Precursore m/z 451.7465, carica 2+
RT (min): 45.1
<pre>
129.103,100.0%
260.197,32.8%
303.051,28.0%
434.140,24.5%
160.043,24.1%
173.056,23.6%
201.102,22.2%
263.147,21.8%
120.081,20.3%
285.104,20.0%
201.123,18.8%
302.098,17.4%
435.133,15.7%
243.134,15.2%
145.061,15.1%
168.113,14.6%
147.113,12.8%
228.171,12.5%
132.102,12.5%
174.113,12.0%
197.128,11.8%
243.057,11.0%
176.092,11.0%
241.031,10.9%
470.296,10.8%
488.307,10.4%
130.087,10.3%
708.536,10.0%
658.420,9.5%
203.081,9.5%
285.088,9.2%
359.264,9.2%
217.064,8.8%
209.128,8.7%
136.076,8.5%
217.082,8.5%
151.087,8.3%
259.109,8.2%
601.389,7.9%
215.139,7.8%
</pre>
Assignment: EDLGDLLK
Posterior probability: 80%
Alternative assignments: ADDILDLK, 10%
The fragments do not clearly separate these candidates.
Neutral mass: 901.478 Da
Fragment ions for the first candidate:
y1-H2O	129.103
y2	260.197
y1	147.113
y4-H2O	470.296
y4	488.307
y1-NH3	130.087
y6	658.420
a2	217.082

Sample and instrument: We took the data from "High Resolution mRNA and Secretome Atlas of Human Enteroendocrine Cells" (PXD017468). This sample is of Homo sapiens origin. Recorded for this sample: material: organoid conditioned medium; treatment: forskolin; dose: 10 µM; time: 24 h secretion after 5 days differentiation; extract: 10 kDa filtrate, endogenous peptides. Cleavage enzyme: trypsin. Spectra were acquired by HCD fragmentation; the instrument was Q Exactive HF.